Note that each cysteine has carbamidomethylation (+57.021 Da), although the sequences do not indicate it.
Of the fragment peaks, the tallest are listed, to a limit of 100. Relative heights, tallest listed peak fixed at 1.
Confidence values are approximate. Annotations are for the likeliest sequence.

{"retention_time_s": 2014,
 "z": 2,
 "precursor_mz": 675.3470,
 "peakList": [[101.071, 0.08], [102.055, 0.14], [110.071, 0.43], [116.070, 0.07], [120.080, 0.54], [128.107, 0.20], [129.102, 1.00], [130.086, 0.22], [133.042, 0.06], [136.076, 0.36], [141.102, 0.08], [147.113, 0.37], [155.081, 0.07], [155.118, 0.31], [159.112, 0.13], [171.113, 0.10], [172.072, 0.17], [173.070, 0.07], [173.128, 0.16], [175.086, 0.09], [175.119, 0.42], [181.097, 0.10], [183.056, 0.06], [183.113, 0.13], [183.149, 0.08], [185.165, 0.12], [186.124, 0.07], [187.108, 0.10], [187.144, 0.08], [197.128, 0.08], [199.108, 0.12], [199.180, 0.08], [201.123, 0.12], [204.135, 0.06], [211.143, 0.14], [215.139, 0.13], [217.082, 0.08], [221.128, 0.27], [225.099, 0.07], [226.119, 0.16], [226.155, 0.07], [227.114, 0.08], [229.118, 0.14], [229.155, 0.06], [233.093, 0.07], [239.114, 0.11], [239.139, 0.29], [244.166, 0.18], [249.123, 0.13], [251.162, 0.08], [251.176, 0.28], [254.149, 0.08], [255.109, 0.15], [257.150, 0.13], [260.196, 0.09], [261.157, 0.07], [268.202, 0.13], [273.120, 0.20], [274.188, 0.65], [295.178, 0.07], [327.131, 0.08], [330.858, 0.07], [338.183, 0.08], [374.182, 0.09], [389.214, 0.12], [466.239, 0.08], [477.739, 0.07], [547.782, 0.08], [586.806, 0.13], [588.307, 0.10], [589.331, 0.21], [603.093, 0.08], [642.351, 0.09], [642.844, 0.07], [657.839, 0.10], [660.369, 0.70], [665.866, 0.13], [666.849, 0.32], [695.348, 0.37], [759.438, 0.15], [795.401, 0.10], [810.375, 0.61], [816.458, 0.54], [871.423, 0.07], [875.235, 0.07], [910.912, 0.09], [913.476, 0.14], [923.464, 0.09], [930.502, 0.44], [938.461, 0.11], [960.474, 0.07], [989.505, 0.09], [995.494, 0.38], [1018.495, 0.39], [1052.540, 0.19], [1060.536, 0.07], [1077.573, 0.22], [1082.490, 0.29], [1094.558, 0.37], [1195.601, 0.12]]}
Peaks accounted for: y6 (660.369), y2 (274.188), imm F (120.080), y8 (816.458), y9 (930.502), y1 (175.119), y10 (1077.573), y5 (589.331), b3 (273.120), b2 (172.072), b3-H2O (255.109), y7 (759.438), y9-NH3 (913.476), y3 (389.214), y10-NH3 (1060.536)
Interpretation: GNTFNGVATVDVR
Confidence in the match: 99%
Calculated monoisotopic mass: 1348.6735 Da
Precursor mass error: +4.4 ppm
Bond coverage: 10 of 12
Observed mass: 1348.679 Da
Peptide ends: one end was not made by the enzyme

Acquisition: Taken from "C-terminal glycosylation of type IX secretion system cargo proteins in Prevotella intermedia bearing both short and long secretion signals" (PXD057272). Sample from Prevotella intermedia ATCC 25611 = DSM 20706. Sample details: strain: ATCC 25611; medium: brain-heart infusion and tryptic soy broth with hemin, vitamin K and cysteine; time: 24 h growth. For digestion, trypsin was used. Measurements were performed with Orbitrap Fusion Lumos as the instrument.